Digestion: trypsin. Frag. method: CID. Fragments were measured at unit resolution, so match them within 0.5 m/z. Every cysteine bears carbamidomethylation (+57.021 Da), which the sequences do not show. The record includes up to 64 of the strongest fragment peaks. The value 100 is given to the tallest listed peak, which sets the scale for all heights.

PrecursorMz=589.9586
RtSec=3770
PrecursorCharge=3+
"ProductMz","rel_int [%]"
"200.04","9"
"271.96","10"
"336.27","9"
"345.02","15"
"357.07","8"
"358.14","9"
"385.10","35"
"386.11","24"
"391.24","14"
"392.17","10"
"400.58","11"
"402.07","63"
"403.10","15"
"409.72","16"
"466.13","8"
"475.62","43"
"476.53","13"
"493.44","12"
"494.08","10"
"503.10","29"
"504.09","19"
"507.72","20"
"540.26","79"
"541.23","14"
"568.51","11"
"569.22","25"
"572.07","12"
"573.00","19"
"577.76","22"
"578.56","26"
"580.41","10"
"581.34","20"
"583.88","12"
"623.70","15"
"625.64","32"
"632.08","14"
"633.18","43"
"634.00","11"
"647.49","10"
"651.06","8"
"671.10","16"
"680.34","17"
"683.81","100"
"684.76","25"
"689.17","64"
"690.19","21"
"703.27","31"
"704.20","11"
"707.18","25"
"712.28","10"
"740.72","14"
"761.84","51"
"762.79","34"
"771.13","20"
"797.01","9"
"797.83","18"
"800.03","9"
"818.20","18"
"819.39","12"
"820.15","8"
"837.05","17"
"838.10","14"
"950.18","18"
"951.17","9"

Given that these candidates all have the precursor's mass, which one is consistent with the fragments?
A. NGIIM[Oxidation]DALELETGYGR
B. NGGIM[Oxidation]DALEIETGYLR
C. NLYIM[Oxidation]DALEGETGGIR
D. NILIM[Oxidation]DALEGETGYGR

Choice C (NLYIM[Oxidation]DALEGETGGIR). Matching b and y ions: 0 for A, 0 for B, 15 for C and 2 for D.

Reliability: 99%
Peak identities: 345.02 is y3, 402.07 is y4, 503.10 is y5, 632.08 is y6, 689.17 is y7, 818.20 is y8, 409.72 is y8++, 466.13 is y9++, 651.06 is b5, 475.62 is b8++, 540.26 is b9++, 683.81 is b12++, 712.28 is b13++, 740.72 is b14++, 385.10 is y4-NH3, 761.84 is y14-H2O++, 703.27 is b13-H2O++, 583.88 is parent-H2O+++, 403.10 is y4 M+1, 690.19 is y7 M+1, 819.39 is y8 M+1